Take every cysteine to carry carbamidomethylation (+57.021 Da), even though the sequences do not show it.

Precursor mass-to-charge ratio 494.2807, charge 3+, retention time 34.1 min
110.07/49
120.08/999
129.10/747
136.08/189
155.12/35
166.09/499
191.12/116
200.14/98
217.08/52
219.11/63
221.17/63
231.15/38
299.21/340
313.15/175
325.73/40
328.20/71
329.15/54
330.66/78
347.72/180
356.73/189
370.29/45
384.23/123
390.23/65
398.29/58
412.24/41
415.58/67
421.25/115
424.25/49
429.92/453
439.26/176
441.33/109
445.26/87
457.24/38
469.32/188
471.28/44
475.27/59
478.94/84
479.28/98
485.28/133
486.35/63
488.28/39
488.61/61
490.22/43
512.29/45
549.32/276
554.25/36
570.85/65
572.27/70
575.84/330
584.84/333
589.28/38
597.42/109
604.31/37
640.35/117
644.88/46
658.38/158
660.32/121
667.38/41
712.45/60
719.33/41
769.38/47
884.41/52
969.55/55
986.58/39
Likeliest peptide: RKIAKDEGAKAFF
Match confidence: 99%
Calculated mass: 1479.8198 Da
Precursor mass error: +0.3 ppm
Backbone bonds with an ion: 9 of 12
Protein's organism: Homo sapiens
Annotated peaks: 120.08 (immonium F); 166.09 (y1); 191.12 (int. AF-CO); 200.14 (int. AK); 219.11 (int. AF); 299.21 (b5++); 313.15 (y2); 328.20 (int. GAKA); 347.72 (b6-H2O++); 356.73 (b6++); 370.29 (a3); 398.29 (b3); 412.24 (b7-H2O++); 421.25 (b7++); 441.33 (a4); 469.32 (b4); 485.28 (b9++); 488.28 (precursor-H2O+++); 488.61 (precursor-H2O+++ isotope); 512.29 (y4); 549.32 (b10++); 575.84 (b11-H2O++); 584.84 (b11++); 597.42 (b5); 640.35 (y6); 658.38 (b12++); 712.45 (b6); 769.38 (y7); 884.41 (y8); 969.55 (b9)

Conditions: Organism: Homo sapiens. The sample: material: prefrontal cortex, sarkosyl-insoluble filament extract; clinical group: FTLD-TDP type C; extract: sarkosyl-insoluble, chymotrypsin digest; fraction: 3. Enzyme used for proteolysis: chymotrypsin. Recorded with HCD fragmentation (instrument: Q Exactive Plus).